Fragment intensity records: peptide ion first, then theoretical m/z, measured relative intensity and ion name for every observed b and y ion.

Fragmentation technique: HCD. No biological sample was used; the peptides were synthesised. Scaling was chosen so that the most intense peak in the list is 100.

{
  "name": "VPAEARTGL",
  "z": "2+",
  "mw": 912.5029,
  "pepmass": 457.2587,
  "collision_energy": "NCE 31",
  "masses": [132.102,189.123,197.128,268.166,290.171,359.198,363.201,407.725,446.272,517.309,646.352,717.389,814.442],
  "heights": [1,1,6,1,1,1,1,100,2,18,36,71,26],
  "annotation": ["y1+","y2+","b2+","b3+","y3+","y7++","b7++","y8++","y4+","y5+","y6+","y7+","y8+"]
}

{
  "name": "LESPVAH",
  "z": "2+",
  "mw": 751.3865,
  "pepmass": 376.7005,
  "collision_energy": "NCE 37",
  "masses": [156.077,212.121,227.114,243.134,326.182,330.166,423.235,510.267,639.310],
  "heights": [100,9,69,17,7,1,13,6,1],
  "annotation": ["y1+","y4++","y2+","b2+","y3+","b3+","y4+","y5+","y6+"]
}

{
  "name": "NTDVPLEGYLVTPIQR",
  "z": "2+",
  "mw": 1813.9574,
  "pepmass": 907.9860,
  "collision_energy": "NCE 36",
  "masses": [175.119,216.098,303.178,331.125,416.262,430.193,513.314,614.362,713.430,826.515,989.578,1046.599,1175.642,1288.726,1385.779,1484.847,1599.874],
  "heights": [15,100,5,48,1,4,32,25,19,20,8,42,22,9,82,2,2],
  "annotation": ["y1+","b2+","y2+","b3+","y3+","b4+","y4+","y5+","y6+","y7+","y8+","y9+","y10+","y11+","y12+","y13+","y14+"]
}

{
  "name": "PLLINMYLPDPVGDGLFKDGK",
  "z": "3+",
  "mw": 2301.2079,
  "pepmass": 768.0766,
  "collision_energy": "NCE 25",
  "masses": [147.113,204.134,211.144,324.228,382.719,437.312,447.256,551.355,566.803,594.325,672.843,682.396,729.385,810.917,845.459,876.437,879.457,933.459,936.479,958.543,990.001,1046.543,1050.048,1132.600,1170.623,1344.679],
  "heights": [8,23,40,45,6,22,6,9,100,10,88,30,21,20,36,20,10,46,37,35,25,47,12,27,26,27],
  "annotation": ["y1+","y2+","b2+","b3+","y7++","b4+","y4+","b5+","y11++","y5+","y13++","b6+","y14++","y15++","b7+","y16++","y8+","y17++","y9+","b8+","y18++","y19++","b19++","y11+","b10+","y13+"]
}

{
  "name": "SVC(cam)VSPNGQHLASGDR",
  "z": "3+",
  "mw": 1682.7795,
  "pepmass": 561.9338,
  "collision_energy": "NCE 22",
  "masses": [175.119,187.108,347.138,434.199,446.207,470.733,505.237,527.755,533.239,576.281,618.321,619.797,669.331,749.347,755.379,940.460,1151.555],
  "heights": [2,21,22,1,6,1,3,2,5,36,1,80,52,100,1,1,1],
  "annotation": ["y1+","b2+","b3+","y4+","b4+","y9++","y5+","y10++","b5+","y11++","y6+","y12++","y13++","y14++","y7+","y9+","y11+"]
}

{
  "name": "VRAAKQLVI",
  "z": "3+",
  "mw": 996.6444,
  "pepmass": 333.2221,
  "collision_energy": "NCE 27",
  "masses": [132.102,231.170,256.177,263.677,327.214,327.706,384.248,398.251,433.782,526.346,654.405,671.445,767.489],
  "heights": [100,5,11,4,4,44,66,34,6,62,33,4,4],
  "annotation": ["y1+","y2+","b2+","b5++","b3+","b6++","b7++","b4+","b8++","b5+","b6+","y6+","b7+"]
}